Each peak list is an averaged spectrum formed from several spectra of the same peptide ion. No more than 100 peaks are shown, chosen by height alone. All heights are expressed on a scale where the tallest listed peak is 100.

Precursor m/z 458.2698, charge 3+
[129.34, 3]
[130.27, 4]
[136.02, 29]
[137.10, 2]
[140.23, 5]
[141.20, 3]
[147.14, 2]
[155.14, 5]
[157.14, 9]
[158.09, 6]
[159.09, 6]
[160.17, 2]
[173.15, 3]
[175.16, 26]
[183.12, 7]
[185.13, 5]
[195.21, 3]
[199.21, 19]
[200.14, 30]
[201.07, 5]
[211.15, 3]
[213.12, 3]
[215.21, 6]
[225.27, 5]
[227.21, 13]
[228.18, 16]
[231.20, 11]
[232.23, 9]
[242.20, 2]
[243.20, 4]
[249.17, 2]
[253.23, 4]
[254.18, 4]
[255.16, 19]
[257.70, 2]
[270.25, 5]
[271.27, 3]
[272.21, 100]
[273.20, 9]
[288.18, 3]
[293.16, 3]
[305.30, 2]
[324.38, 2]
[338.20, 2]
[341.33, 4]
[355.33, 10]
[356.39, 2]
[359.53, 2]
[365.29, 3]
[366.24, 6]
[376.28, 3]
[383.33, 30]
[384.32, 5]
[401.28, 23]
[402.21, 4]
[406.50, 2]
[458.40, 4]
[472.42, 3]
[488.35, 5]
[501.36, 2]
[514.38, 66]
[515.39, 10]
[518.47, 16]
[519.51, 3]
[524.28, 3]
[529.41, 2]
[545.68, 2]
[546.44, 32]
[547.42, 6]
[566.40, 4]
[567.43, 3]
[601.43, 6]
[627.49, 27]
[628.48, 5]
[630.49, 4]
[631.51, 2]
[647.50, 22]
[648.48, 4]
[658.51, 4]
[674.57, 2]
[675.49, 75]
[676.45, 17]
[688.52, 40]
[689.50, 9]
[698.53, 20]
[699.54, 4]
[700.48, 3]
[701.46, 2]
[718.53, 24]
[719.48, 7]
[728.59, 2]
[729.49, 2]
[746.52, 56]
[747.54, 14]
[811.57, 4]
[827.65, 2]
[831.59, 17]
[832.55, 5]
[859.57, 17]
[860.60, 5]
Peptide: RLLYEALIEPR
Estimated probability: 99%
Modified residues: none
Formula: C63H105N17O17
Backbone bonds with an ion: 9 of 10
Residues whose order the peaks leave open: R1-L2
Explained peaks: 175.16 y1, 272.21 y2, 401.28 y3, 514.38 y4, 627.49 y5, 698.53 y6, 270.25 b2, 383.33 b3, 546.44 b4, 675.49 b5, 746.52 b6, 859.57 b7, 157.14 y1-H2O, 255.16 y2-NH3, 253.23 b2-NH3, 529.41 b4-NH3, 355.33 a3, 402.21 y3 M+1, 515.39 y4 M+1, 547.42 b4 M+1, 628.48 y5 M+1, 676.45 b5 M+1, 699.54 y6 M+1, 747.54 b6 M+1, 860.60 b7 M+1

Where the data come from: The sample derives from Zea mays. The spectra were recorded with HCD fragmentation. Expect fragment mass errors of up to 0.5 m/z.